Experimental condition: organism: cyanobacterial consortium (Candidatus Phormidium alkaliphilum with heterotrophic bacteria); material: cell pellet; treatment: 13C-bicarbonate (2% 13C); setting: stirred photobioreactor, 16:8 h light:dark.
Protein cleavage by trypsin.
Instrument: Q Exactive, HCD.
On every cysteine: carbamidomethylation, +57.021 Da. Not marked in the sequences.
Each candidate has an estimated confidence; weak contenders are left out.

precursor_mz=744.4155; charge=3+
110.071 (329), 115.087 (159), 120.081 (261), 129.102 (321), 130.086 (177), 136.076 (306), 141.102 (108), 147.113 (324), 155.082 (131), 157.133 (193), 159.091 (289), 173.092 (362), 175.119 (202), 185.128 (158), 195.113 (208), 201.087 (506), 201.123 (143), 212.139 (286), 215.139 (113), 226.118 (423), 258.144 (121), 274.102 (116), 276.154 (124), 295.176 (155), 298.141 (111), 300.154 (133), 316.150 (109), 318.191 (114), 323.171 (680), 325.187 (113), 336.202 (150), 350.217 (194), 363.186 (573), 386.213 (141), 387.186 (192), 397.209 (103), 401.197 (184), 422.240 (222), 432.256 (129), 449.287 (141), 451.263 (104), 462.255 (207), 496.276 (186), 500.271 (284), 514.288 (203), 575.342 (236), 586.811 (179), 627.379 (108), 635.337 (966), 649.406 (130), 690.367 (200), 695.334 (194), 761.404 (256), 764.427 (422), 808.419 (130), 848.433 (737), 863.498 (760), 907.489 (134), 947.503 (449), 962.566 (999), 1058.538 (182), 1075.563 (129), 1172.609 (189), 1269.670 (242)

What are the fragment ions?
147.113 y1
276.154 y2
363.186 y3
462.255 y4
575.342 y5
690.367 y6
761.404 y7
848.433 y8
947.503 y9
1075.563 y10
1172.609 y11
586.811 y11^2
1269.670 y12
635.337 y12^2
201.087 b2
514.288 b5
764.427 b7
863.498 b8
432.256 b8^2
962.566 b9
129.102 y1-18
130.086 y1-17
258.144 y2-18
1058.538 y10-17
397.209 b4-18
496.276 b5-18
173.092 a2
195.113 int PP
201.123 int TV
215.139 int IT
226.118 int PQ
274.102 int SAD
298.141 int VSE-18
300.154 int ADL
316.150 int VSE
323.171 int PPQ
325.187 int PQV
336.202 int HVV
350.217 int VLH
387.186 int SADL
422.240 int VPPQ
449.287 int VLHV
451.263 int TVLH
110.071 imm(H)

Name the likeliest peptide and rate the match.
AEITVLHVVPPQVSADLVSEK, 99%

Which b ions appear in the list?
b2, b5, b7, b8 and b9.

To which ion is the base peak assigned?
At m/z 962.566: b9, corresponding to the first 9 residues (AEITVLHVV), charge 1+.

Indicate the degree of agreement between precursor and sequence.
Error +1.7 ppm vs. calculated m/z 744.4142.

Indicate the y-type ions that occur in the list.
y1, y2, y3, y4, y5, y6, y7, y8, y9, y10, y11 and y12.